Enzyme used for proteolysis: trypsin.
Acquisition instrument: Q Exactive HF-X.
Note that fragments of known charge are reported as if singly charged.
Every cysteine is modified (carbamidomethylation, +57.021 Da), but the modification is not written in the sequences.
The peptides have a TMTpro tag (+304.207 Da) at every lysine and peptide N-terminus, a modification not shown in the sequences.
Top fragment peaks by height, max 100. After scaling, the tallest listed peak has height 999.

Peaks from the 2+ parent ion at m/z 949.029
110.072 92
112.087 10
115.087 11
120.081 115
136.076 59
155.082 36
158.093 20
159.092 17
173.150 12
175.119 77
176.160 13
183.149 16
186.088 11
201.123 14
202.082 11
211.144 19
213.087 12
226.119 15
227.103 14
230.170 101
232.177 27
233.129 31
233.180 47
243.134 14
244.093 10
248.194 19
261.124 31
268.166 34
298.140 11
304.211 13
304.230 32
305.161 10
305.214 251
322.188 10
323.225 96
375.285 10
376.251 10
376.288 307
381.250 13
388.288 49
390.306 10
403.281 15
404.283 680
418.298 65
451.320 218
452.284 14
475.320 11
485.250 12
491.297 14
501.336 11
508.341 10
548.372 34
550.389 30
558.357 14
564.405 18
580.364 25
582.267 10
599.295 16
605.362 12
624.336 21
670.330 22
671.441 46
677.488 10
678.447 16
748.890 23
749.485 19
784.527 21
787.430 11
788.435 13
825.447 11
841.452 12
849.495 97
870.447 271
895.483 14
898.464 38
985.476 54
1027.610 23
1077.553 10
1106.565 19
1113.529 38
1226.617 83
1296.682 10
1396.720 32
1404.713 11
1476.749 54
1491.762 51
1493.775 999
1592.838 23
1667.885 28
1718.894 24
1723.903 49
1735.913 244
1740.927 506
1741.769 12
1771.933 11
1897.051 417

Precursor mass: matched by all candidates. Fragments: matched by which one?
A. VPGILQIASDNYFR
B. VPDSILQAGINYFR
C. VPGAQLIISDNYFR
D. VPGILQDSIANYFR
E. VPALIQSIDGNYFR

Choice D, VPGILQDSIANYFR. b and y ions matched in the spectrum: 14 for A, 8 for B, 9 for C, 17 for D and 8 for E.

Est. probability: 0.99
Labelled peaks: imm R-NH3 at 112.087, imm F at 120.081, imm Y at 136.076, int PG at 155.082, y1-NH3 at 158.093, y1 at 175.119, int AN at 186.088, int SI at 201.123, int QD at 244.093, int PGI at 268.166, y2-NH3 at 305.161, cleaved tag at 305.214, y2 at 322.188, a1 at 376.288, int PGIL at 381.250, b1 at 404.283, y3 at 485.250, b2 at 501.336, b3 at 558.357, y4-NH3 at 582.267, y4 at 599.295, int PGILQD at 624.336, y5 at 670.330, b4 at 671.441, b5 at 784.527, y7 at 870.447, y8 at 985.476, b7 at 1027.610, y9 at 1113.529, y10 at 1226.617, y12 at 1396.720, y13-NH3 at 1476.749, y13 at 1493.775, parent at 1897.051